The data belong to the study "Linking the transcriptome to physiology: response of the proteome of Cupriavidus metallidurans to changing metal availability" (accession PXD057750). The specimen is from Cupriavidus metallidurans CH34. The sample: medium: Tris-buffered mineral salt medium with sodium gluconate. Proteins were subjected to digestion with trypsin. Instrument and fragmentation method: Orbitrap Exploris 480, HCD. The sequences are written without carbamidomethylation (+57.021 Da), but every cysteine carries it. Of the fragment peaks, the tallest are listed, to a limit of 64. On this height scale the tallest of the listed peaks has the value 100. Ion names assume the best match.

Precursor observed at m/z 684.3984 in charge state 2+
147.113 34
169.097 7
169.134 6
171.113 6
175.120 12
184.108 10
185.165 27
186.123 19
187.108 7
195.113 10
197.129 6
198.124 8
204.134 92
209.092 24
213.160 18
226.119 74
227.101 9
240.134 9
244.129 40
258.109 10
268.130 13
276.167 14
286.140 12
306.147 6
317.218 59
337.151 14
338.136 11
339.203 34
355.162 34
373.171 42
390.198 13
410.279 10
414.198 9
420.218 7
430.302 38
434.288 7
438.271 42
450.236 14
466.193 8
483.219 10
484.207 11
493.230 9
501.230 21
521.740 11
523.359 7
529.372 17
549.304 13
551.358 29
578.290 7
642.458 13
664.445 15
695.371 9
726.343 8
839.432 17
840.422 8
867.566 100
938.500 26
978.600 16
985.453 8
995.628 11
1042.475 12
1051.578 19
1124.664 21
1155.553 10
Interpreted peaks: y(8) (867.57); y(2) (204.13); b(2)-H2O (226.12); y(3) (317.22); PQLV internal (438.27); b(3) (373.17); b(2) (244.13); y(4) (430.30); PQL internal (339.20); b(3)-H2O (355.16); y(1) (147.11); PQLVI internal (551.36); LV-CO internal (185.17); b(8) (938.50); b(4) (501.23); y(10) (1124.66); b(9) (1051.58); y(2)-H2O (186.12); LV internal (213.16); y(5) (529.37); b(7) (839.43); y(9)-NH3 (978.60); y(6) (642.46); b(4)-NH3 (484.21); y(9) (995.63); b(4)-H2O (483.22); EQ internal (258.11); b(2)-NH3 (227.10); b(6) (726.34); b(7)(2+) (420.22); y(2)-NH3 (187.11); y(8)(2+) (434.29); LG internal (171.11)
Possible peptides:
1. DKEQPQLVILGK | near certain
PTMs: none | Molecular formula: C61H106N16O19 | Explained intensity: 74% | Bonds covered: 9 of 11 | Taxon: Cupriavidus metallidurans | Peptide ends: one end was not made by the enzyme